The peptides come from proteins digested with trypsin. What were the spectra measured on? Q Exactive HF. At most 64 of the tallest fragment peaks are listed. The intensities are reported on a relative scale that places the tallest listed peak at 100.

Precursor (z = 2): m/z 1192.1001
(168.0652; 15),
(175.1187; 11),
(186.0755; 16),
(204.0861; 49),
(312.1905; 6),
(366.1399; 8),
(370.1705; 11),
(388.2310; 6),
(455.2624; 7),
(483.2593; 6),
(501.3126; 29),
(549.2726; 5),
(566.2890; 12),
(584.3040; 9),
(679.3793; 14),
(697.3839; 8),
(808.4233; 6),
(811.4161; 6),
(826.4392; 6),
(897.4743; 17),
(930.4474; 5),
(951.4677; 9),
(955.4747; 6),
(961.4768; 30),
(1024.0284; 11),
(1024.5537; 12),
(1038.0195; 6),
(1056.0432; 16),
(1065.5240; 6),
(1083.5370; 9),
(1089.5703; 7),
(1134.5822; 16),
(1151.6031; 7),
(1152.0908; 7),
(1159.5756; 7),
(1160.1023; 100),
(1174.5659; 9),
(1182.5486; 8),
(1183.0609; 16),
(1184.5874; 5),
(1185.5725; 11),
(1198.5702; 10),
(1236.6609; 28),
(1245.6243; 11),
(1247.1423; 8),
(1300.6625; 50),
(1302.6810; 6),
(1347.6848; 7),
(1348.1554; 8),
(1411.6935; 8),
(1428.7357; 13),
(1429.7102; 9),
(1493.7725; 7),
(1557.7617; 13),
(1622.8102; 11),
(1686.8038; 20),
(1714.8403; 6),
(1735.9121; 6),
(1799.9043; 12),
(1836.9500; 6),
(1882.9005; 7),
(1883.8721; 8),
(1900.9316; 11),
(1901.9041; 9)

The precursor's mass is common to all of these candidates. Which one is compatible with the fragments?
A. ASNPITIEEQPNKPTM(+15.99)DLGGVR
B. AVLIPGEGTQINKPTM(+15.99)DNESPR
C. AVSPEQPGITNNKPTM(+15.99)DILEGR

Best fit: A
Matches (b and y ions) = 20 for A, 1 for B and 2 for C.

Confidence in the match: 0.99
What each peak is: 1160.1023 -> prec-CH4SO^2+, 1300.6625 -> y12, 961.4768 -> y9, 501.3126 -> y5, 1236.6609 -> y12-CH4SO, 1686.8038 -> y15, 897.4743 -> y9-CH4SO, 1056.0432 -> y19^2+, 679.3793 -> b7-H2O, 1428.7357 -> y13, 1557.7617 -> y14, 566.2890 -> b6-H2O, 1799.9043 -> y16, 175.1187 -> y1, 1622.8102 -> y15-CH4SO, 370.1705 -> b4, 1900.9316 -> y17, 1083.5370 -> b10, 584.3040 -> b6, 697.3839 -> b7, 1411.6935 -> y13-NH3, 455.2624 -> a5, 1882.9005 -> b17, 1089.5703 -> y10, 1493.7725 -> y14-CH4SO, 1836.9500 -> y17-CH4SO, 388.2310 -> y4, 826.4392 -> b8, 955.4747 -> b9, 483.2593 -> b5, 1065.5240 -> b10-H2O, 312.1905 -> internal-PIT, 808.4233 -> b8-H2O